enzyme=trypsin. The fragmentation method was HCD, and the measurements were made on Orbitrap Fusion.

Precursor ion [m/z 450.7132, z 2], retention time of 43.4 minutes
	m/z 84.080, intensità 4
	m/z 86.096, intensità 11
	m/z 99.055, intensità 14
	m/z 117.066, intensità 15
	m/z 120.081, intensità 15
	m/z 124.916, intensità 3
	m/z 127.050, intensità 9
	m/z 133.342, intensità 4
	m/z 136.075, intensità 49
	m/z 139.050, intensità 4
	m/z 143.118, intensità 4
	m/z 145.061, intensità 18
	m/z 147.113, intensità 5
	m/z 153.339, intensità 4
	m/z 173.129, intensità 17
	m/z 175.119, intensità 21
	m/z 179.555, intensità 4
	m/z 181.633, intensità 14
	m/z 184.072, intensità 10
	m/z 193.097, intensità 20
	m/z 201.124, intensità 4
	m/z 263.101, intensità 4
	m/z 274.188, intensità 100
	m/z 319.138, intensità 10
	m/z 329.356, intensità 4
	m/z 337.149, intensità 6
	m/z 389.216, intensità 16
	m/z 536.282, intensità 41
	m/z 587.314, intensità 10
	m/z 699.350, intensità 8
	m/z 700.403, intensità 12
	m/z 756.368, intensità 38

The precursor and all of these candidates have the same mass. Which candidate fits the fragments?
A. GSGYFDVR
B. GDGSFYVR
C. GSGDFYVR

GSGYFDVR, option A. Matched b and y fragment ions: 7 for A, 2 for B and 5 for C.

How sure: 0.99
Assigned peaks:
117.066: a2
120.081: imm(F)
127.050: b2-18
136.075: imm(Y)
145.061: b2
175.119: y1
184.072: b3-18
263.101: internal FD
274.188: y2
389.216: y3
536.282: y4
699.350: y5
756.368: y6